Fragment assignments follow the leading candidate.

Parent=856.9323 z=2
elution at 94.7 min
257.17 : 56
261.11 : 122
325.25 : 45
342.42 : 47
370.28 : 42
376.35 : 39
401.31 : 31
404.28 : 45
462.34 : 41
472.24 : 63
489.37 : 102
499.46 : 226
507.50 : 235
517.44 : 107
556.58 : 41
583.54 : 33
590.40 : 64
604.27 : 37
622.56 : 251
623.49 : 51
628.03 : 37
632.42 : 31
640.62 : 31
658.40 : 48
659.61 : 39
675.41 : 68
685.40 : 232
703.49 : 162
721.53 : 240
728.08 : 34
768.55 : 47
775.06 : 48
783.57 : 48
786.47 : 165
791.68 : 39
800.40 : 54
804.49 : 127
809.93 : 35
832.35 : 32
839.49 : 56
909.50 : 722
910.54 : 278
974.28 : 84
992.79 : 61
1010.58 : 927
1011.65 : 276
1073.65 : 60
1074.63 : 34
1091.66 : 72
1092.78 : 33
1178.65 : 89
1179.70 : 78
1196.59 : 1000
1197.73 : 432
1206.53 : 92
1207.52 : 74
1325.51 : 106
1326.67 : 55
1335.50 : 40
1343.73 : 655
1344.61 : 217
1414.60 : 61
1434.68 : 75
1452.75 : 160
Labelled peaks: 261.11: y3 +GGK, 507.50: y5 +FV, 622.56: y6 +D, 721.53: y7 +V, 909.50: y9 +GM, 1010.58: y10 +T, 1196.59: y11 +W, 1343.73: y12 +F, 370.28: b5, 517.44: b6 +F, 703.49: b7 +W, 804.49: b8 +T, 1091.66: b11 +GMV, 1206.53: b12 +D, 1452.75: b14 +FV, 499.46: b6-H2O, 685.40: b7-H2O, 786.47: b8-H2O, 1073.65: b11-H2O, 1434.68: b14-H2O, 675.41: a7, 489.37: a6 or y5-H2O, 1178.65: y11-H2O or a12, 623.49: y6+i, 910.54: y9+i, 1011.65: y10+i, 1074.63: b11-H2O+i, 1092.78: b11+i, 1197.73: y11+i, 1207.52: b12+i, 1344.61: y12+i
Candidates:
1. IGAGAFWTGMVDFVGGK [very strong]
Modifications: none | Error: +6.3 ppm | Intensity explained: 82% | Bonds covered: 8 of 16 | Neutral mass: 1711.850 Da | Order not shown by the fragments: I1-A5, G9-M10, F13-V14, G15-K17

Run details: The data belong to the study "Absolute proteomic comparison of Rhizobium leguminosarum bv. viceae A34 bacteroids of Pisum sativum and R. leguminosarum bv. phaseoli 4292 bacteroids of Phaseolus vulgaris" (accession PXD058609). Conditions of this sample: material: root nodule bacteroids. Digested with trypsin. Data were collected with CID fragmentation on LTQ Orbitrap. Expect fragment mass errors of up to 0.5 m/z.